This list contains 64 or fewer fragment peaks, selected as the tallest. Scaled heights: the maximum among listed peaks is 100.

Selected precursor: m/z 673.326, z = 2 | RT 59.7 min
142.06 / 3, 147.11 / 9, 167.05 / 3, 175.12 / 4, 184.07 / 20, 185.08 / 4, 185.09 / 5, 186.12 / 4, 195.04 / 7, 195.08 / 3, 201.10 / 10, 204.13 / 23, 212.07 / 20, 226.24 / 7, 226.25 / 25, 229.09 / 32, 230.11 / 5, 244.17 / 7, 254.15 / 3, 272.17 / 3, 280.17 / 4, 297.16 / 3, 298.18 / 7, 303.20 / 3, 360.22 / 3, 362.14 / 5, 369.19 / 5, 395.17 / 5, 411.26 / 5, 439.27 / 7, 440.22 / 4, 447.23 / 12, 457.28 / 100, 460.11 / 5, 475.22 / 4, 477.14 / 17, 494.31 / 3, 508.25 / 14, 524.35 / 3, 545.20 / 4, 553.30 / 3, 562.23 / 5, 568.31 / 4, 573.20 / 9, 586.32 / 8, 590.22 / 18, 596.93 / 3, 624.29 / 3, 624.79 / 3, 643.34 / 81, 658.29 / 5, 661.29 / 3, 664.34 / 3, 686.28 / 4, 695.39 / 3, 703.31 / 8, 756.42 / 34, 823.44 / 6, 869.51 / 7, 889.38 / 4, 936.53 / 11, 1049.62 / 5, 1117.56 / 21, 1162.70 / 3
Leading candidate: NNPC[Trioxidation]LIGEPGVGK
Est. probability: 90%
Modified residues: trioxidation on C4 | Formula: C55H92N16O21S | Theoretical neutral mass: 1344.6344 Da | Matched intensity: 67% | Measured neutral mass: 1344.637 Da
Matched peaks: 147.11 is y1 | 204.13 is y2 | 303.20 is y3 | 360.22 is y4 | 457.28 is y5 | 586.32 is y6 | 643.34 is y7 | 756.42 is y8 | 869.51 is y9 | 1117.56 is y11 | 229.09 is b2 | 477.14 is b4 | 590.22 is b5 | 703.31 is b6 | 889.38 is b8 | 186.12 is y2-H2O | 568.31 is y6-H2O | 212.07 is b2-NH3 | 460.11 is b4-NH3 | 573.20 is b5-NH3 | 686.28 is b6-NH3 | 201.10 is a2 | 562.23 is a5 | 254.15 is internal PGV | 362.14 is internal PC[Trioxidation]L | 475.22 is internal PC[Trioxidation]LI | 661.29 is internal PC[Trioxidation]LIGE

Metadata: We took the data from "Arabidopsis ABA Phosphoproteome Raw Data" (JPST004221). Source species: Arabidopsis thaliana. Experimental condition: strain: Col-0; genotype: wild type; material: shoot; treatment: abscisic acid (ABA); dose: 50 µM; time: 90 min; extract: phosphopeptide enrichment (HAMMOC). Proteins were proteolysed with trypsin. Run on Q Exactive, fragmented with HCD.